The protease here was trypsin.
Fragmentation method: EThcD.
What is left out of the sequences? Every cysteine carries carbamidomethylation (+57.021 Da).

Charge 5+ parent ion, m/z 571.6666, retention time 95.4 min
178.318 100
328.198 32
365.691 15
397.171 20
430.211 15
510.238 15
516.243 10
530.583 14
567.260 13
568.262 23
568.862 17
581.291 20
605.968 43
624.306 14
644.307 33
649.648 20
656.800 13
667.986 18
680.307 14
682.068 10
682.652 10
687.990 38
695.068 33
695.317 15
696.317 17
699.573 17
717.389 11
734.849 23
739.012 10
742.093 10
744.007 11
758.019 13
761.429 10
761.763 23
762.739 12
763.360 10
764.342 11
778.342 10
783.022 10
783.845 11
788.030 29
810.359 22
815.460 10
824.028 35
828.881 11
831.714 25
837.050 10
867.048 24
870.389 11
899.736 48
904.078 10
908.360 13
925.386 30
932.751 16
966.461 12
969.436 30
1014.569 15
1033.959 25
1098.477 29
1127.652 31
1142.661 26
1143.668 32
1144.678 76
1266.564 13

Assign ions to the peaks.
581.291 y9^2 | 734.849 y12^2 +YGS | 605.968 y15^3 +PLH | 649.648 y16^3 +M | 687.990 y17^3 +D | 788.030 y20^3 +GGW | 837.050 y21^3 +F | 530.583 z13^3 | 644.307 z16^3 +MPL | 682.652 z17^3 +D | 831.714 z21^3 | 908.360 b8 | 510.238 c4 | 567.260 c5 +G | 810.359 c7 +GW | 925.386 c8 +D | 1266.564 c11 +MPL | 783.845 c13^2 +HY | 969.436 c17^2 | 1033.959 c18^2 +E | 1098.477 c19^2 +E | 778.342 c20^3 +H | 824.028 c21^3 +H | 899.736 c23^3 +QV | 568.262 prec-NH3^5

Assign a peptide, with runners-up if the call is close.
MVDFGGWDMPLHYGSQVEEHHQVR - probable, 90%

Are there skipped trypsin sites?
No missed sites.

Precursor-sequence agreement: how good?
Calc. m/z 571.6623, error +7.5 ppm.

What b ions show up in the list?
b8.